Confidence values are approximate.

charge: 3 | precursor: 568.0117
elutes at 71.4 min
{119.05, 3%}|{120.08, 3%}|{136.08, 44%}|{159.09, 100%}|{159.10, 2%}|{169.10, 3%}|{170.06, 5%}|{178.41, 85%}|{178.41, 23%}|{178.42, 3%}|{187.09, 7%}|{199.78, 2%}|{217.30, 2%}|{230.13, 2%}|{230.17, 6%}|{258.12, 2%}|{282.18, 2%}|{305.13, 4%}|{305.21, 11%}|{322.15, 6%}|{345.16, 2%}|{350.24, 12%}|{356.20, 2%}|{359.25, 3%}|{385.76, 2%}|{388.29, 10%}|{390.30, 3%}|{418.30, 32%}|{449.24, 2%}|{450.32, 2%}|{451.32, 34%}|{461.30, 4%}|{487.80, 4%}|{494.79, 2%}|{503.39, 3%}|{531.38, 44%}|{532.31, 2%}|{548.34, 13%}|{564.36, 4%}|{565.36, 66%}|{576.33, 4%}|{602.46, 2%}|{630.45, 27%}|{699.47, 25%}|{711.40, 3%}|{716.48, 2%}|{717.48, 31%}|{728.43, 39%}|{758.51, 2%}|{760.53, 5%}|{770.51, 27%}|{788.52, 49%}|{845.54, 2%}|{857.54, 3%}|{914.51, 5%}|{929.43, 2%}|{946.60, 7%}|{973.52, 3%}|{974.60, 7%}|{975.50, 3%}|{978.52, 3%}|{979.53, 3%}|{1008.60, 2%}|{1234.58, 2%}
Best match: (tmtpro)-LIVSAWYNK(tmtpro)
ID confidence: 99%
Also possible: none close
Modified residues: a TMTpro tag on the N-terminus and a TMTpro tag on K9
Chemical formula: C69[13C]14H130N14[15N]4O19
Calculated mass: 1701.0111 Da
Precursor mass error: +1.3 ppm
Matched intensity: 72%
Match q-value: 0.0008
Species: Homo sapiens
Residues the ladder does not order: none
Assigned peaks: 451.32 = y1 | 565.36 = y2 | 728.43 = y3 | 914.51 = y4 | 418.30 = b1 | 531.38 = b2 | 630.45 = b3 | 717.48 = b4 | 788.52 = b5 | 974.60 = b6 | 548.34 = y2-NH3 | 711.40 = y3-NH3 | 356.20 = y3-NH3++ | 449.24 = y4-NH3++ | 699.47 = b4-H2O | 770.51 = b5-H2O | 390.30 = a1 | 503.39 = a2 | 602.46 = a3 | 760.53 = a5 | 946.60 = a6 | 230.13 = internal AW-CO | 258.12 = internal AW | 345.16 = internal SAW | 136.08 = imm Y | 159.09 = imm W | 305.21 = whole tag

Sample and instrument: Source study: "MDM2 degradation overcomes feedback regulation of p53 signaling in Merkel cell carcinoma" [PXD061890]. Sample origin: Homo sapiens. The protein sample was treated with trypsin for digestion. Precursors were fragmented using HCD; instrument: Orbitrap Fusion Lumos.